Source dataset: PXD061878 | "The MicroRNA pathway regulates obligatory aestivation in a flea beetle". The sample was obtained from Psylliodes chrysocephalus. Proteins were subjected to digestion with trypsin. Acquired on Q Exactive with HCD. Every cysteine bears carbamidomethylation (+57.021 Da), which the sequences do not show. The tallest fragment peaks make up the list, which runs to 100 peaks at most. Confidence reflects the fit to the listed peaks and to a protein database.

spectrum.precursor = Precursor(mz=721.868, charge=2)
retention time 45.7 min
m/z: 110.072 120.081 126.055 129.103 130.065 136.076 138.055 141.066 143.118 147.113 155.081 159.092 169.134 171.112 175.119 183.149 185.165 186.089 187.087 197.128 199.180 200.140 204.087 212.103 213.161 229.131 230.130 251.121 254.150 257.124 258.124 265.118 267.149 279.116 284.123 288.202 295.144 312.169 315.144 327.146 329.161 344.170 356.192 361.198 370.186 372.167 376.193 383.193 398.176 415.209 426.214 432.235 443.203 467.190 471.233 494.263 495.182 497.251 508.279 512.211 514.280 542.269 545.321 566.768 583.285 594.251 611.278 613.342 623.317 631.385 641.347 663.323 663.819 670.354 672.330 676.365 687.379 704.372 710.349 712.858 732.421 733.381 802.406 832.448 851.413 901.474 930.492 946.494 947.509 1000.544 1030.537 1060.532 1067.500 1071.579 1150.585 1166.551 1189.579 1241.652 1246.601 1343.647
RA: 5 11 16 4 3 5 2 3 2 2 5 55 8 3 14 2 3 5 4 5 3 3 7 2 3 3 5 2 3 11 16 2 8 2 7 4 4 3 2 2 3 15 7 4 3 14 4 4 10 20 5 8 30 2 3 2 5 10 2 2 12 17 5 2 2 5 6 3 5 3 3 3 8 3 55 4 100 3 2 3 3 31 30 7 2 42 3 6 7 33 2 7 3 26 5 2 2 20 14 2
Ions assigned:
159.092  immonium W
169.134  a2
175.119  y1
197.128  b2
254.150  b3
284.123  internal-PGE
344.170  y2-NH3
361.198  y2
383.193  b4
415.209  y3-NH3
432.235  y3
512.211  internal-PGENN
545.321  y4
583.285  a6
594.251  b6-NH3
611.278  b6
663.323  y12-H2O 2+
663.819  y12-NH3 2+
672.330  y12 2+
676.365  y5
710.349  b7
712.858  precursor-H2O 2+
733.381  y6
832.448  y7
946.494  y8
1060.532  y9
1189.579  y10
1246.601  y11
1343.647  y12
Candidate peptides:
1. VPGENNVGMIAWR: 99%
Modifications: none
Formula: C63H99N19O18S
Calculated mass: 1441.7136 Da
Intensity explained: 34%
From protein: Acetyl-CoA carboxylase (PSYICH_LOCUS350, A0A9P0CJ11)
Taxon: Psylliodes chrysocephalus
Measured neutral mass: 1441.721 Da
Order not fixed by the main ion series: none